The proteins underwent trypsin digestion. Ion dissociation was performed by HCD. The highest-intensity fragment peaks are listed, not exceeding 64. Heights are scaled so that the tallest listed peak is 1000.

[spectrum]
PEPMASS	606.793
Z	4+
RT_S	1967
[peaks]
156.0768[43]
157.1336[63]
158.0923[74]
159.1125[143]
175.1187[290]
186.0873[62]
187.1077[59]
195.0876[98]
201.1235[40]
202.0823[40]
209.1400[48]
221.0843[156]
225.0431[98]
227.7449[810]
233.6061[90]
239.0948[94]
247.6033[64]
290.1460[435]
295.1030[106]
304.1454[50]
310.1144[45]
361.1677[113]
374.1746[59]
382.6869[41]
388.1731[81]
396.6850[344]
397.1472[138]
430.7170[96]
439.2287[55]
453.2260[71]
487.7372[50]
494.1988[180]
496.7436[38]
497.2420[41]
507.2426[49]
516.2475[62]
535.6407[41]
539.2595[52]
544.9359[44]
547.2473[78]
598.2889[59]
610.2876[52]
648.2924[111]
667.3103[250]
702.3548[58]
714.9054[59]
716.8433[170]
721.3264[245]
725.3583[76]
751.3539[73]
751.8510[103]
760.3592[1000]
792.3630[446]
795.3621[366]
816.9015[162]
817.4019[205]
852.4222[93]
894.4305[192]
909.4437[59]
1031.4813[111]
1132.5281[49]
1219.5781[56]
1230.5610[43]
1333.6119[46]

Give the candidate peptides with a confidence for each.
1. GHDSPINAISVNSTHVFTAADDR - 99%

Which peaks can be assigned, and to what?
y1-17 = 158.0923 | internal-SV-28 = 159.1125 | y1 = 175.1187 | internal-NA = 186.0873 | internal-SV = 187.1077 | b2 = 195.0876 | internal-IS = 201.1235 | internal-NS = 202.0823 | b5^2 = 247.6033 | y2 = 290.1460 | b6^2 = 304.1454 | b3 = 310.1144 | b7^2 = 361.1677 | b8-17^2 = 388.1731 | b8^2 = 396.6850 | b4 = 397.1472 | b9^2 = 453.2260 | b10-18^2 = 487.7372 | b5 = 494.1988 | b10^2 = 496.7436 | b10^2+i = 497.2420 | y14^3 = 507.2426 | y9^2 = 516.2475 | y15^3 = 544.9359 | y5 = 547.2473 | y11^2 = 610.2876 | y6 = 648.2924 | y12^2 = 667.3103 | y13^2 = 716.8433 | b7 = 721.3264 | y14-18^2 = 751.3539 | y14-17^2 = 751.8510 | y14^2 = 760.3592 | b8 = 792.3630 | y7 = 795.3621 | y15^2 = 816.9015 | y15^2+i = 817.4019 | y16^2 = 852.4222 | y8 = 894.4305 | y17^2 = 909.4437 | y9 = 1031.4813 | y10 = 1132.5281 | y11 = 1219.5781 | y12 = 1333.6119